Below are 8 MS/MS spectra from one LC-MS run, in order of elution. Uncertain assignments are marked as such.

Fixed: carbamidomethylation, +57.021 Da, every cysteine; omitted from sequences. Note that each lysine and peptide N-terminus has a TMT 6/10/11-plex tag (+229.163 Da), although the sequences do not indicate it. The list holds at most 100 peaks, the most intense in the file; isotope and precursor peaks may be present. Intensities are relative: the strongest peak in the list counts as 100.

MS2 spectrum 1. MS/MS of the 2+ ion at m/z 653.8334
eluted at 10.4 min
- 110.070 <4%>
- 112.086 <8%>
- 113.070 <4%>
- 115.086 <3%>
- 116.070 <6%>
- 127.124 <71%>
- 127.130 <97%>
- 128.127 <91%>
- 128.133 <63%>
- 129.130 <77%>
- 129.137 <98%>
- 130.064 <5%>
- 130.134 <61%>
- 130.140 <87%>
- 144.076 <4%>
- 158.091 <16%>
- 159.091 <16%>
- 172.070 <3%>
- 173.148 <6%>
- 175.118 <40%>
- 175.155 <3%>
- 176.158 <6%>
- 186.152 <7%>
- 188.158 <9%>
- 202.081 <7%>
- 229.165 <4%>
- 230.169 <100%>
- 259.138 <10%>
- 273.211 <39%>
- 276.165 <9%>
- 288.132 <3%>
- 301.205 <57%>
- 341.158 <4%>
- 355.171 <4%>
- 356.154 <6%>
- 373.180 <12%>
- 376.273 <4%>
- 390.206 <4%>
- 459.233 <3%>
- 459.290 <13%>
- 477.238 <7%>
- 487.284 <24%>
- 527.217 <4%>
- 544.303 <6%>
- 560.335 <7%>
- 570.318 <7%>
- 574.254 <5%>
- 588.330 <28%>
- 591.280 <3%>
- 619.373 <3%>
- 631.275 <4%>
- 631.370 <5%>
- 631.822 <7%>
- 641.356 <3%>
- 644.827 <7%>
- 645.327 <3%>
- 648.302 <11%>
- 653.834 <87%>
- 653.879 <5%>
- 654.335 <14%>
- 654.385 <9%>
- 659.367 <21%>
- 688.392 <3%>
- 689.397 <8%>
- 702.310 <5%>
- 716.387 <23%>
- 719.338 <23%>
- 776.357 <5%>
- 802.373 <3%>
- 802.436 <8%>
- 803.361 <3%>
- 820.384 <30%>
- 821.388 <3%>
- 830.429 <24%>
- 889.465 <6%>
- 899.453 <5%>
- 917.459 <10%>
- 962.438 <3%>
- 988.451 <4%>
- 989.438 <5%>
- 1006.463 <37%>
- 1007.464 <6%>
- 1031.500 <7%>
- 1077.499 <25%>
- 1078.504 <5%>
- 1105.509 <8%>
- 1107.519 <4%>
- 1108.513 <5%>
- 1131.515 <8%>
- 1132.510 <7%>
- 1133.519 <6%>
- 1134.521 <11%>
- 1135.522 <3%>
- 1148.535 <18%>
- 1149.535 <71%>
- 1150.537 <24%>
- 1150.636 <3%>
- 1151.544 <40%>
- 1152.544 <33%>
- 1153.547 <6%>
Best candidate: AWTAGNSNTR
How sure: very strong, 99%
Theoretical neutral mass: 1305.6629 Da | Precursor error: -8.1 ppm | Termini: one end was not made by the enzyme | Order taken from the database: none
Interpreted peaks: Imm-R-NH3 (112.086); reporter (127.124); reporter (127.130); reporter (128.127); reporter (128.133); reporter (129.130); reporter (129.137); reporter (130.134); reporter (130.140); int(GN-CO) (144.076); y1-NH3+ (158.091); Imm-W (159.091); int(GN) (172.070); y1+ (175.118); int(NS) (202.081); intact tag (230.169); y2-NH3+ (259.138); a1+ (273.211); y2+ (276.165); int(WT) (288.132); b1+ (301.205); y3-NH3+ (373.180); y3+ (390.206); a2+ (459.290); y4+ (477.238); b2+ (487.284); a3+ (560.335); b3-H2O+ (570.318); y5-NH3+ (574.254); b3+ (588.330); y5+ (591.280); y6-NH3+ (631.275); a4+ (631.370); b4-H2O+ (641.356); precursor-H2O++ (644.827); precursor-H2O++ 13C (645.327); y6+ (648.302); precursor++ (653.834); precursor++ 13C (654.335); b4+ (659.367); a5+ (688.392); y7-NH3+ (702.310); b5+ (716.387); y7+ (719.338); y8-H2O+ (802.373); a6+ (802.436); y8-NH3+ (803.361); y8+ (820.384); y8+ 13C (821.388); b6+ (830.429); a7+ (889.465); b7-H2O+ (899.453); b7+ (917.459); y9-H2O+ (988.451); y9-NH3+ (989.438); y9+ (1006.463); y9+ 13C (1007.464); b8+ (1031.500)

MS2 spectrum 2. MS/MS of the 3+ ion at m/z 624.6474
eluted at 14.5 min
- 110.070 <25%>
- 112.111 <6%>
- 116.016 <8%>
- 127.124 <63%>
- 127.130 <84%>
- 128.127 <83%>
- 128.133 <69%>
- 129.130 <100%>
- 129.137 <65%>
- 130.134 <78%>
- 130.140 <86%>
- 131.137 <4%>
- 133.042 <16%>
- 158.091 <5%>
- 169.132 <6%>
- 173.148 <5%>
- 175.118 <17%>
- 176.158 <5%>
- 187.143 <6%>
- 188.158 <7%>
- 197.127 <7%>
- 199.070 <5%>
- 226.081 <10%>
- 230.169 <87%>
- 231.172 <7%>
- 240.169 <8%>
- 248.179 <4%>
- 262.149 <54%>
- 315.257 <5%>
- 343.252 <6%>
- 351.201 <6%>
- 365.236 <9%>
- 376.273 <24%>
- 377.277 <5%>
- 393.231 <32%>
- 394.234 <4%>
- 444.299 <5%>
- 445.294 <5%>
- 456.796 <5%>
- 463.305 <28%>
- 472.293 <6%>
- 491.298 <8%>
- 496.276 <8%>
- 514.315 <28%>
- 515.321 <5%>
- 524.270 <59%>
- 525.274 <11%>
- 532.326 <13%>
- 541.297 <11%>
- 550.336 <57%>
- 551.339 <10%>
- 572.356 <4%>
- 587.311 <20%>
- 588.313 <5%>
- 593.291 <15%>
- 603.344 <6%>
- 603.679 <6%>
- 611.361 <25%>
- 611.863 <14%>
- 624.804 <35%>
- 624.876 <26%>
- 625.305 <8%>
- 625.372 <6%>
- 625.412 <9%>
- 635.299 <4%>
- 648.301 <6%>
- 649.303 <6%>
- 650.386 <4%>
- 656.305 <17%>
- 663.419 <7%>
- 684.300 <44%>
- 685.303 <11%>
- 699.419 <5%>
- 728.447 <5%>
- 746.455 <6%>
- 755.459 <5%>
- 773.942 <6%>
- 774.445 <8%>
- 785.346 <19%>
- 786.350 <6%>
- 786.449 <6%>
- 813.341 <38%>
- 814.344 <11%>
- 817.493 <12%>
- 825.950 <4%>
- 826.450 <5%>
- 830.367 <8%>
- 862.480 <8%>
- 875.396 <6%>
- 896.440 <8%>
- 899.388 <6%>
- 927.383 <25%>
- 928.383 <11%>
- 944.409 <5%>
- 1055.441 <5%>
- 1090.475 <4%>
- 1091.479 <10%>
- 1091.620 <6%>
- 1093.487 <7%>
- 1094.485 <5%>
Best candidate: YMCENQAT[Dehydrated]ISSK
How sure: moderate, 80%
Other candidates: YMCENQATIS[Dehydrated]SK - very weak, 10%
The doubt is over which residue is modified.
Interpreted peaks under the best match: reporter (127.124); reporter (127.130); reporter (128.127); reporter (128.133); reporter (129.130); reporter (129.137); reporter (130.134); reporter (130.140); reporter (131.137); Imm-C(cam) (133.042); intact tag (230.169); intact tag 13C (231.172); a1+ (365.236); y1+ (376.273); y1+ 13C (377.277); b1+ (393.231); b1+ 13C (394.234); y2-H2O+ (445.294); y2+ (463.305); a2+ (496.276); b2+ (524.270); b2+ 13C (525.274); y3-H2O+ (532.326); y3+ (550.336); y3+ 13C (551.339); a3+ (656.305); y4+ (663.419); b3+ (684.300); b3+ 13C (685.303); y5-H2O+ (728.447); y5+ (746.455); a4+ (785.346); a4+ 13C (786.350); b4+ (813.341); b4+ 13C (814.344); y6+ (817.493); a5+ (899.388); b5+ (927.383); b5+ 13C (928.383); b6+ (1055.441)

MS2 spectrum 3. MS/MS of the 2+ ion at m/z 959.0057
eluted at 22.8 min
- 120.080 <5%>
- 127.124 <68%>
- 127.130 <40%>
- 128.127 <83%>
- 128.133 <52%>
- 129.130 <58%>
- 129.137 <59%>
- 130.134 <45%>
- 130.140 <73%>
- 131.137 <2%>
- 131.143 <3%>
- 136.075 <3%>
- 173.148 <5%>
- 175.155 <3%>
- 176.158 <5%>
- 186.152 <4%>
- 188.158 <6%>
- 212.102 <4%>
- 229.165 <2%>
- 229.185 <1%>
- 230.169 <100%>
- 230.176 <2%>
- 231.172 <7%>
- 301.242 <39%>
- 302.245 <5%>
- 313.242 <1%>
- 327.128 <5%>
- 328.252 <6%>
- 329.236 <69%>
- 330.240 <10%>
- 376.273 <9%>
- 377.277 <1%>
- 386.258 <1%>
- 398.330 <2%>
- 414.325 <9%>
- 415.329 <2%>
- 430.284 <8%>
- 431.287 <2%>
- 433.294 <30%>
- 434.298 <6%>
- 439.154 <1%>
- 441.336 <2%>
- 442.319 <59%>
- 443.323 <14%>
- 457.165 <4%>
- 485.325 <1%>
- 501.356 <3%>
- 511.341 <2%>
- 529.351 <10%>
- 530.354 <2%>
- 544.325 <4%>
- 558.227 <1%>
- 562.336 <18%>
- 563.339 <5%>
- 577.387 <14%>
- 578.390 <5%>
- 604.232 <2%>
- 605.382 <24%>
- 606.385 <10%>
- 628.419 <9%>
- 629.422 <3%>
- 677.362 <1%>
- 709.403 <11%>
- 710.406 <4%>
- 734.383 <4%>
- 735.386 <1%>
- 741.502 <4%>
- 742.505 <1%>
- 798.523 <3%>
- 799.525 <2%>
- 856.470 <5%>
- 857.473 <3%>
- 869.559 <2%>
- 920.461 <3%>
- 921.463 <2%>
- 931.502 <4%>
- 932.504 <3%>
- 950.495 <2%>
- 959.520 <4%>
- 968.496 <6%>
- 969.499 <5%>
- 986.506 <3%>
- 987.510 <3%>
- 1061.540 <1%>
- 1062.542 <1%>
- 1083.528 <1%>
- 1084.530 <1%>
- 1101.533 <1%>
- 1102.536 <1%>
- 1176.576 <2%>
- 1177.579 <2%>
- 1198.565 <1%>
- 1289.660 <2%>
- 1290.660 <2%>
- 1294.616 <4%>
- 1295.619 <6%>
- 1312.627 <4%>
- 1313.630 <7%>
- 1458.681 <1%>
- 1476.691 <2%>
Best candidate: unknown

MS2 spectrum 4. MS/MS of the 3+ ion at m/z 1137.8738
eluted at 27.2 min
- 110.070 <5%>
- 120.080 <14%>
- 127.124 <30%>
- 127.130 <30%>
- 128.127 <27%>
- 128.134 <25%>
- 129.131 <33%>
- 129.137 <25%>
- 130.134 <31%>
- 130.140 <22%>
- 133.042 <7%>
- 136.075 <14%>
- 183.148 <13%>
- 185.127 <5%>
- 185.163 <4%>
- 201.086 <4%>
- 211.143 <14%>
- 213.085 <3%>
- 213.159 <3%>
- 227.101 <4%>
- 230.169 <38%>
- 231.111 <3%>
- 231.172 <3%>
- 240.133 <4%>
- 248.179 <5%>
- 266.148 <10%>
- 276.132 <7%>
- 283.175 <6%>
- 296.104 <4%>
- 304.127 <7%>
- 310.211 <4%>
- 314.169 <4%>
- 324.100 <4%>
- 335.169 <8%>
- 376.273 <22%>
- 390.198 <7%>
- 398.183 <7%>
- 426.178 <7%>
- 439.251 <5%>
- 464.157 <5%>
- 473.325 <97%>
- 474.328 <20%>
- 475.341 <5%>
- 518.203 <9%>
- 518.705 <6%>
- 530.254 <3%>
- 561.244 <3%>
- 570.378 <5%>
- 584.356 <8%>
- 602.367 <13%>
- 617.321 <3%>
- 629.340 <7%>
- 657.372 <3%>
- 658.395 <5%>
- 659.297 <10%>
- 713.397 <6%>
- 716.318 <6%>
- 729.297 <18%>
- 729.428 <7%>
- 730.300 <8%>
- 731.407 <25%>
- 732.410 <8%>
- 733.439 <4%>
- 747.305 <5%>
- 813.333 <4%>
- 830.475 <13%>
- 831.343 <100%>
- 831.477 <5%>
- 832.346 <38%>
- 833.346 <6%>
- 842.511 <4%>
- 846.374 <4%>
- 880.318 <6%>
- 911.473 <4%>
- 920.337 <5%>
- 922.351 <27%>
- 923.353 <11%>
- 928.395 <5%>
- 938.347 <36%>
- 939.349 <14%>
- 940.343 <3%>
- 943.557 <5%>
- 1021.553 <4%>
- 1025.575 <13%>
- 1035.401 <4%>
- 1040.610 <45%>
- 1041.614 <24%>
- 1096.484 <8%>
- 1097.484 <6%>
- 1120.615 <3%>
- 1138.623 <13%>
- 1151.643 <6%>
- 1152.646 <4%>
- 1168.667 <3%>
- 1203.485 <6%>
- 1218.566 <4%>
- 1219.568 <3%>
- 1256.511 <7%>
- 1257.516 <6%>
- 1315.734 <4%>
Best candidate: no reliable match

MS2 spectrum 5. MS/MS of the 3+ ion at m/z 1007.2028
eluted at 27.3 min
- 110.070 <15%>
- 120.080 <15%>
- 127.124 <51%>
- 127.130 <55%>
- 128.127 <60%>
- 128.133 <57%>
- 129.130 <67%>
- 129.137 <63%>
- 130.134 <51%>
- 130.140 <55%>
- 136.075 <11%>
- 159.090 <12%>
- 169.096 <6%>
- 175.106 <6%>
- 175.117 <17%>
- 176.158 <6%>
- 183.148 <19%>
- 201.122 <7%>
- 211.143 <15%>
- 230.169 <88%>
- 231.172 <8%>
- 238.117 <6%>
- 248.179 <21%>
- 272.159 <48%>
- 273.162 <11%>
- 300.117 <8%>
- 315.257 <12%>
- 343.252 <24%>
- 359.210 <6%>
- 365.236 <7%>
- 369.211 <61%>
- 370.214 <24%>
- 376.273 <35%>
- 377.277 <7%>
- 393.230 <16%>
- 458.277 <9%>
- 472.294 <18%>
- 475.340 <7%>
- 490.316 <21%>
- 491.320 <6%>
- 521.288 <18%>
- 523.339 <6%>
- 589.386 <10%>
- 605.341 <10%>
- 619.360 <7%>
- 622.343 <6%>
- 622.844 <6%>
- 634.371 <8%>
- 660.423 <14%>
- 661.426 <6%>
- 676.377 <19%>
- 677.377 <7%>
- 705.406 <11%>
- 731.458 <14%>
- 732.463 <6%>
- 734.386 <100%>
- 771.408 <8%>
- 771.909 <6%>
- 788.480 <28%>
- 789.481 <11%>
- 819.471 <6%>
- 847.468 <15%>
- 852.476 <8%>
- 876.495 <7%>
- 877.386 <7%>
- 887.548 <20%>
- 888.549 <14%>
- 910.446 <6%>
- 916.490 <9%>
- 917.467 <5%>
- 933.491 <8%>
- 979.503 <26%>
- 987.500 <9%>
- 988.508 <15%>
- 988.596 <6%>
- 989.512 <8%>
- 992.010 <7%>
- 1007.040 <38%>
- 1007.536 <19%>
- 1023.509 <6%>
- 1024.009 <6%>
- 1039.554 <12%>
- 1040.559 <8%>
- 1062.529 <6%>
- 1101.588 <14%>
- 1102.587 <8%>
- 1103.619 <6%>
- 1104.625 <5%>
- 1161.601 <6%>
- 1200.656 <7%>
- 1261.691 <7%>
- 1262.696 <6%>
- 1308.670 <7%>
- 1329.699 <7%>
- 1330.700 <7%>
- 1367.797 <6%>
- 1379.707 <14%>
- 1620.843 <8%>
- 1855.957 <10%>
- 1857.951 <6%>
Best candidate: IFVAAGVTDTGLTSSTEVYSIADNK as its M+2 isotope
How sure: very strong, 99%
Theoretical neutral mass: 3016.6010 Da | Order taken from the database: T10-G11, L12-V18, S20-I21, D23-N24
Interpreted peaks: Imm-F (120.080); reporter (127.124); reporter (127.130); reporter (128.127); reporter (128.133); reporter (129.130); reporter (129.137); reporter (130.134); reporter (130.140); Imm-Y (136.075); intact tag (230.169); intact tag 13C (231.172); int(TGL) (272.159); int(TGL) 13C (273.162); a1+ (315.257); b1+ (343.252); y1+ (376.273); y1+ 13C (377.277); b2+ (490.316); b2+ 13C (491.320); b3+ (589.386); y3+ (605.341); b4+ (660.423); b4+ 13C (661.426); y4+ (676.377); y4+ 13C (677.377); b5+ (731.458); b5+ 13C (732.463); b6+ (788.480); b6+ 13C (789.481); y6+ (876.495); b7+ (887.548); b7+ 13C (888.549); b8+ (988.596); y7+ (1039.554); y7+ 13C (1040.559); b9+ (1103.619); b9+ 13C (1104.625); b11+ (1261.691); b11+ 13C (1262.696)

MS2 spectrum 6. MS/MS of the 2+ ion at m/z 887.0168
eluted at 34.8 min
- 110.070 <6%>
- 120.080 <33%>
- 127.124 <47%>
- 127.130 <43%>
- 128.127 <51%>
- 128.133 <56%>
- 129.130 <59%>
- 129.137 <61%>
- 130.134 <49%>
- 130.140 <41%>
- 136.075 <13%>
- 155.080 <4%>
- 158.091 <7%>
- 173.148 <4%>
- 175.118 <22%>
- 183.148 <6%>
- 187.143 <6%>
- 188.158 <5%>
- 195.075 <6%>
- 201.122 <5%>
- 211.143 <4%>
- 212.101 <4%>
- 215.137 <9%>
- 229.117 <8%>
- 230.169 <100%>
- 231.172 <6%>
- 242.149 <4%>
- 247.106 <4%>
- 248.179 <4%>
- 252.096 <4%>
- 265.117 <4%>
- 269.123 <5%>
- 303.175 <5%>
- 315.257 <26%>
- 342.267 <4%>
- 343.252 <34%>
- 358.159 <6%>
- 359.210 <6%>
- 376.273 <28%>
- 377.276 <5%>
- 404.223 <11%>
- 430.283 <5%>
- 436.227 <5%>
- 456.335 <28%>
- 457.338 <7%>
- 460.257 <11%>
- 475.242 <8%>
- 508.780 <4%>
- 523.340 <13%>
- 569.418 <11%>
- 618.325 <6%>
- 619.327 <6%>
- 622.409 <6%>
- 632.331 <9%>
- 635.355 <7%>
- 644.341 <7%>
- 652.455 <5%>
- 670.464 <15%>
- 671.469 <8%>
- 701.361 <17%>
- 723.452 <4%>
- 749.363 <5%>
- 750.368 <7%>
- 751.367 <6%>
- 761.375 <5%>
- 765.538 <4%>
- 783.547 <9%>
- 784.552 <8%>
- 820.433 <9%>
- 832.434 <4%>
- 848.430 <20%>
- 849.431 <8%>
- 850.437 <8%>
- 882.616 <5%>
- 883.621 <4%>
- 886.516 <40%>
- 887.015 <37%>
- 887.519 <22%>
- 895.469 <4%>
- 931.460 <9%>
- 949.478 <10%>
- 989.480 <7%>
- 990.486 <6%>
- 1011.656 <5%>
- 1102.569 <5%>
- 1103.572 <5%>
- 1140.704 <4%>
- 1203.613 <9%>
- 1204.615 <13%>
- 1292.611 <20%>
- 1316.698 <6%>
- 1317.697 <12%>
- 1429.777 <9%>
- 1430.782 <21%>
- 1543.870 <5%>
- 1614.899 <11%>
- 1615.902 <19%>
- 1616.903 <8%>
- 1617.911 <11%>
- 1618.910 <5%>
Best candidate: ILITIVEEVETQR as its M+1 isotope
How sure: very strong, 99%
Theoretical neutral mass: 1771.0294 Da | Order taken from the database: V9-E10
Interpreted peaks: reporter (127.124); reporter (127.130); reporter (128.127); reporter (128.133); reporter (129.130); reporter (129.137); reporter (130.134); reporter (130.140); y1-NH3+ (158.091); y1+ (175.118); intact tag (230.169); intact tag 13C (231.172); y2+ (303.175); a1+ (315.257); b1+ (343.252); int(VEE) (358.159); y3+ (404.223); b2+ (456.335); b2+ 13C (457.338); b3+ (569.418); y5+ (632.331); b4-H2O+ (652.455); b4+ (670.464); b4+ 13C (671.469); y6+ (761.375); b5-H2O+ (765.538); b5+ (783.547); b5+ 13C (784.552); b6+ (882.616); b6+ 13C (883.621); precursor++ (886.516); precursor++ 13C (887.015); precursor++ 13C2 (887.519); y8+ (989.480); y8+ 13C (990.486); b7+ (1011.656); y9+ (1102.569); y9+ 13C (1103.572); b8+ (1140.704); y10+ (1203.613); y10+ 13C (1204.615); y11+ (1316.698); y11+ 13C (1317.697); y12+ (1429.777); y12+ 13C (1430.782)

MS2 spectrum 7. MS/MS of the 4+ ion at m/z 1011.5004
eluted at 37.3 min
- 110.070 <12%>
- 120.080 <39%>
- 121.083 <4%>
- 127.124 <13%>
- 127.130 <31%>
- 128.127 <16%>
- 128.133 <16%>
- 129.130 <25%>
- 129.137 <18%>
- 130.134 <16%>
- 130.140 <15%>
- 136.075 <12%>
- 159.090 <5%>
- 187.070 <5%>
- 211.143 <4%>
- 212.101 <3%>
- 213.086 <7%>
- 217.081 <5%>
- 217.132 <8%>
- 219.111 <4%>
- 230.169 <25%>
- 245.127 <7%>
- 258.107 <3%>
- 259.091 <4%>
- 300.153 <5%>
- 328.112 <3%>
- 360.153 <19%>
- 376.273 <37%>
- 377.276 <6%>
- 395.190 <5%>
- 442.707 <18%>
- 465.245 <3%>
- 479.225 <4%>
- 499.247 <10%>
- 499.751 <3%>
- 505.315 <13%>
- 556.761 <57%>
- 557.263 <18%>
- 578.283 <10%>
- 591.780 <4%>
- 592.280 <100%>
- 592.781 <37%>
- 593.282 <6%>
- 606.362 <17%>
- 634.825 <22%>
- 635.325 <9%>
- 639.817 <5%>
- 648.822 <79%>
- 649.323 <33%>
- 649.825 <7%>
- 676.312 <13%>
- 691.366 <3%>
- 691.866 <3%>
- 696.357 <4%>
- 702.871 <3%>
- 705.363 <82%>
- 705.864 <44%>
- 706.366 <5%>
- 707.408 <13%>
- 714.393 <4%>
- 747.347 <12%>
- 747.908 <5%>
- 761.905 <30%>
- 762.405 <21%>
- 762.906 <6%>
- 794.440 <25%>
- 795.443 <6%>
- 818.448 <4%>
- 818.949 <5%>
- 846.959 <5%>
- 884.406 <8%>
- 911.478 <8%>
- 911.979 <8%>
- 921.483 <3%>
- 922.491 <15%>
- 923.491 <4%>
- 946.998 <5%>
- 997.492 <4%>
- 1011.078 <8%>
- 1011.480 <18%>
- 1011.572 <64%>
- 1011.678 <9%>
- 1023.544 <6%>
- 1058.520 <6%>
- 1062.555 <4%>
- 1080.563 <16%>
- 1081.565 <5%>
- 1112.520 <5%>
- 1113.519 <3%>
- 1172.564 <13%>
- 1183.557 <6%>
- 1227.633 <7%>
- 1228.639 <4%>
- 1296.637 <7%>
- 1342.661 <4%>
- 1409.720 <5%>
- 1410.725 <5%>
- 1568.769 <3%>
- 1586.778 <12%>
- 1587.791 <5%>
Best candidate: AMEDAHLDAILILGEAFASEEPFDFGTQSTTEK as its M+1 isotope
How sure: very strong, 99%
Theoretical neutral mass: 4040.9971 Da | Order taken from the database: A1-D4, F17-E21, P22-F23
Interpreted peaks: Imm-H (110.070); Imm-F (120.080); Imm-F 13C (121.083); reporter (127.124); reporter (127.130); reporter (128.127); reporter (128.133); reporter (129.130); reporter (129.137); reporter (130.134); reporter (130.140); int(DA) (187.070); int(SE) (217.081); int(PF-CO) (217.132); int(AF) (219.111); intact tag (230.169); int(PF) (245.127); int(GEA) (258.107); int(EE) (259.091); int(LDA) (300.153); int(PFD) (360.153); y1+ (376.273); y1+ 13C (377.276); b6++ (442.707); b7++ (499.247); b7++ 13C (499.751); y2+ (505.315); b8++ (556.761); b8++ 13C (557.263); b9++ (592.280); b9++ 13C (592.781); b9++ 13C2 (593.282); y3+ (606.362); b10-H2O++ (639.817); b10++ (648.822); b10++ 13C (649.323); b10++ 13C2 (649.825); b4+ (676.312); b11-H2O++ (696.357); b11++ (705.363); b11++ 13C (705.864); b11++ 13C2 (706.366); y4+ (707.408); b5+ (747.347); b12++ (761.905); b12++ 13C (762.405); b12++ 13C2 (762.906); y5+ (794.440); y5+ 13C (795.443); b13++ (818.448); b13++ 13C (818.949); b14++ (846.959); b6+ (884.406); b15++ (911.478); b15++ 13C (911.979); y6+ (922.491); y6+ 13C (923.491); b16++ (946.998); b7+ (997.492); y7+ (1023.544); y8-H2O+ (1062.555); y8+ (1080.563); y8+ 13C (1081.565); b8+ (1112.520); b8+ 13C (1113.519); b9+ (1183.557); y9+ (1227.633); y9+ 13C (1228.639); b10+ (1296.637); y10+ (1342.661); b11+ (1409.720); b11+ 13C (1410.725); y12-H2O+ (1568.769); y12+ (1586.778); y12+ 13C (1587.791)

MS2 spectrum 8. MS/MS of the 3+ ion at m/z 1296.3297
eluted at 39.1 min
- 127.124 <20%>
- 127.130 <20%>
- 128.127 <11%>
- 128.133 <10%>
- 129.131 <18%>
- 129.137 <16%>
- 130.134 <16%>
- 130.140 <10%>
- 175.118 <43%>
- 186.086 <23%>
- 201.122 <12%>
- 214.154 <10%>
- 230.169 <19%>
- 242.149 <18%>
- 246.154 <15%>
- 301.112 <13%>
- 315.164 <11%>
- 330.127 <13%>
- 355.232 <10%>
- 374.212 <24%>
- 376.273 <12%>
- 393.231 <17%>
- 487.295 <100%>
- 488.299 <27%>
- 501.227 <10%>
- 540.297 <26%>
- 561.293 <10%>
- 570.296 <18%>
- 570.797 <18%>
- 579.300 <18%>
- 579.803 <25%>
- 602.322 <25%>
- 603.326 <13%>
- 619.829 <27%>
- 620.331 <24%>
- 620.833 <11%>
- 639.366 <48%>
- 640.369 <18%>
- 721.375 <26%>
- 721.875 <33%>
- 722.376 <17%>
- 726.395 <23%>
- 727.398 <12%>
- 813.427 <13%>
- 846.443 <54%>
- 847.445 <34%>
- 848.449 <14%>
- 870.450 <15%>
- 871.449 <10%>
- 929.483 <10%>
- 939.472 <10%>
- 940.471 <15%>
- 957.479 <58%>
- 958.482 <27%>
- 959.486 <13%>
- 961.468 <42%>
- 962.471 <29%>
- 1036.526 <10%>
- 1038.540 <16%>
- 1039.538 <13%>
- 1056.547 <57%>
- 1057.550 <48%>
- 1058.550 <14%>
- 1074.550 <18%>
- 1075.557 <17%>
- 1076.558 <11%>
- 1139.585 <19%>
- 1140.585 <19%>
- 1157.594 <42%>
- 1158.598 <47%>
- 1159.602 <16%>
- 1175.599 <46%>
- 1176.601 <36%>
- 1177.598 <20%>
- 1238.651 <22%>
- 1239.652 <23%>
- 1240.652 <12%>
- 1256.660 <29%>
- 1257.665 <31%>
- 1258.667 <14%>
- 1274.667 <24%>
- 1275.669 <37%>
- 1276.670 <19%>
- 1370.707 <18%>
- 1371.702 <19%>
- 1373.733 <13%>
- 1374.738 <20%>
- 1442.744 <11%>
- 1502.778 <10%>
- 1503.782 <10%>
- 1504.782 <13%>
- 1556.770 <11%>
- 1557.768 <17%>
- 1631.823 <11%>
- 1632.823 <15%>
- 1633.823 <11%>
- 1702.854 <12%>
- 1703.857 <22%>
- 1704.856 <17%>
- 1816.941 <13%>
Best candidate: YFVSSGSVTVNADSSVQLLAEEVVTLDMLDLGAAR as its M+1 isotope
How sure: very strong, 99%
Theoretical neutral mass: 3884.9920 Da | Order taken from the database: A12-D13, S14-L19, M28-L29, G32-A33
Interpreted peaks: reporter (127.124); reporter (127.130); reporter (128.127); reporter (128.133); reporter (129.131); reporter (129.137); reporter (130.134); reporter (130.140); y1+ (175.118); int(NA) (186.086); int(VT) (201.122); int(QL-CO) (214.154); intact tag (230.169); int(QL) (242.149); y2+ (246.154); int(NAD) (301.112); int(TVN) (315.164); int(AEE) (330.127); int(QLL) (355.232); y4+ (374.212); b1+ (393.231); y5+ (487.295); y5+ 13C (488.299); b2+ (540.297); y11-H2O++ (579.300); y11-H2O++ 13C (579.803); y6+ (602.322); y6+ 13C (603.326); b3+ (639.366); b3+ 13C (640.369); b4+ (726.395); b4+ 13C (727.398); b5+ (813.427); y8+ (846.443); y8+ 13C (847.445); y8+ 13C2 (848.449); b6+ (870.450); b6+ 13C (871.449); a7+ (929.483); b7-H2O+ (939.472); b7-H2O+ 13C (940.471); b7+ (957.479); b7+ 13C (958.482); b7+ 13C2 (959.486); y9+ (961.468); y9+ 13C (962.471); b8-H2O+ (1038.540); b8-H2O+ 13C (1039.538); b8+ (1056.547); b8+ 13C (1057.550); b8+ 13C2 (1058.550); y10+ (1074.550); y10+ 13C (1075.557); y10+ 13C2 (1076.558); b9-H2O+ (1139.585); b9-H2O+ 13C (1140.585); b9+ (1157.594); b9+ 13C (1158.598); b9+ 13C2 (1159.602); y11+ (1175.599); y11+ 13C (1176.601); y11+ 13C2 (1177.598); b10-H2O+ (1238.651); b10-H2O+ 13C (1239.652); b10-H2O+ 13C2 (1240.652); b10+ (1256.660); b10+ 13C (1257.665); b10+ 13C2 (1258.667); y12+ (1274.667); y12+ 13C (1275.669); y12+ 13C2 (1276.670); b11+ (1370.707); b11+ 13C (1371.702); y13+ (1373.733); y13+ 13C (1374.738); y14+ (1502.778); y14+ 13C (1503.782); y14+ 13C2 (1504.782); b13+ (1556.770); b13+ 13C (1557.768); y15+ (1631.823); y15+ 13C (1632.823); y15+ 13C2 (1633.823); y16+ (1702.854); y16+ 13C (1703.857); y16+ 13C2 (1704.856)

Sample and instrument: Enzymatic digestion was performed using trypsin. Dissociation method: HCD.